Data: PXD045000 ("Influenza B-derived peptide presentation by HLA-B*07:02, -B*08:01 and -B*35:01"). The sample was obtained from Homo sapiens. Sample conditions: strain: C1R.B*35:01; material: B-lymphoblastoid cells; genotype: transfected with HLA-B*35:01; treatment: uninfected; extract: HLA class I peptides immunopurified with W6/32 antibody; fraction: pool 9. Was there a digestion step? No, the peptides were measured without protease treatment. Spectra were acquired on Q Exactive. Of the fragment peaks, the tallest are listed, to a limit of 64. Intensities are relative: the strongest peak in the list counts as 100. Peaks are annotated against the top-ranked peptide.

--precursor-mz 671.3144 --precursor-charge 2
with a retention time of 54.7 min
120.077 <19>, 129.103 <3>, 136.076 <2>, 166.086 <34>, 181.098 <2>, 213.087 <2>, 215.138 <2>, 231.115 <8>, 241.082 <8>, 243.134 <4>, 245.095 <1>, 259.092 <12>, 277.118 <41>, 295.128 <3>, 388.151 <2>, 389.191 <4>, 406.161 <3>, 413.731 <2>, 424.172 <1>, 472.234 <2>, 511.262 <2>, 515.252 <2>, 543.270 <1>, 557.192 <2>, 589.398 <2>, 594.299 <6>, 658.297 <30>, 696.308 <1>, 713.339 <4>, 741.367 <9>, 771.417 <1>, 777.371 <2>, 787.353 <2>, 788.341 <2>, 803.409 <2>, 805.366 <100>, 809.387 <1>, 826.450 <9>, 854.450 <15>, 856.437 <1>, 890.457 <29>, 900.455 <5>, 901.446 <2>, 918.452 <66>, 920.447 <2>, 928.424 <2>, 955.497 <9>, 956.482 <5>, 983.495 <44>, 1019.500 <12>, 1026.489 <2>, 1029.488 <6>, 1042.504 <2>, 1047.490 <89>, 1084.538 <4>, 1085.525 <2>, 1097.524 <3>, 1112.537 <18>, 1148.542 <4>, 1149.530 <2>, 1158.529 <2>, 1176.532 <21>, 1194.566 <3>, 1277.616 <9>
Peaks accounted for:
y(1) +F 166.086
y(2) +E 295.128
y(3) +E 424.172
y(8) 1026.489
y(9) +A 1097.524
b(2) +M(ox)P 245.095
b(4) +AR 472.234
b(5) +A 543.270
b(6) +D 658.297
b(7) +F 805.366
b(8) +I 918.452
b(9) +E 1047.490
b(10) +E 1176.532
y(2)-H2O 277.118
y(3)-H2O 406.161
b(2)-CH4SO 181.098
b(6)-CH4SO 594.299
b(7)-CH4SO 741.367
b(7)-H2O 787.353
b(7)-NH3 788.341
b(8)-CH4SO 854.450
b(9)-CH4SO 983.495
b(9)-H2O 1029.488
b(10)-CH4SO 1112.537
b(10)-H2O 1158.529
a(7) 777.371
a(8) 890.457
a(9) 1019.500
a(10) 1148.542
internal-IE-CO 215.138
internal-EE-H2O 241.082
internal-IE 243.134
internal-EE 259.092
internal-PARAD 511.262
Top hit: M(ox)PARADFIEEF (confidence 99%)
Formula: C60H88N14O19S; Theoretical neutral mass: 1340.6071 Da; Mass error: +5.3 ppm; Matched intensity: 84%; From protein: Transcriptional adapter 2-alpha (TADA2A, O75478); Species: Homo sapiens; Precursor neutral mass: 1340.614 Da